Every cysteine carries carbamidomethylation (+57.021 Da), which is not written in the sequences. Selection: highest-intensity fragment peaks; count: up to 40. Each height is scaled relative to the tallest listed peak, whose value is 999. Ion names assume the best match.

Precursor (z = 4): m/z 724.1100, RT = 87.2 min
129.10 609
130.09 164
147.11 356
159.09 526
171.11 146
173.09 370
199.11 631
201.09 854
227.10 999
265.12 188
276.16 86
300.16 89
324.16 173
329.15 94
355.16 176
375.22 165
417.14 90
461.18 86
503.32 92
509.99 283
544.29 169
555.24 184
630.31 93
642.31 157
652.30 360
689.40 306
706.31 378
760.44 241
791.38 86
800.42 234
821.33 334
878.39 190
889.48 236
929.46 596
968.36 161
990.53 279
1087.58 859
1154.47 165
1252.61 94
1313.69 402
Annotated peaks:
129.10: y1-18
130.09: y1-17
147.11: y1
159.09: immonium W
171.11: PT-28 internal
173.09: a2
199.11: PT internal
201.09: b2
227.10: EP internal
276.16: y2
300.16: b3
324.16: EPP internal
329.15: EQA internal
355.16: PEQ internal
375.22: y3
503.32: y4
544.29: y9^2
555.24: PEQAE internal
652.30: PPEQAE internal
689.40: y5
760.44: y6
800.42: b7
889.48: y7
929.46: b8
990.53: y8
1087.58: y9
1252.61: b11
1313.69: y11
Match: AEVKKEDEPPEQAEPEPTEAWKVEK
Posterior probability: 99%
Modifications: none
Molecular formula: C127H197N31O46
Calculated mass: 2892.4029 Da
Mass error: +2.8 ppm
Matched intensity: 81%
Cleavages seen: 15 of 24
Precursor neutral mass: 2892.411 Da

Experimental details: The origin of the sample is Homo sapiens. Experimental condition: strain: HEK293T; material: cells; method: Q Exactive, data-dependent MS/MS. enzyme=trypsin. The fragmentation method was HCD.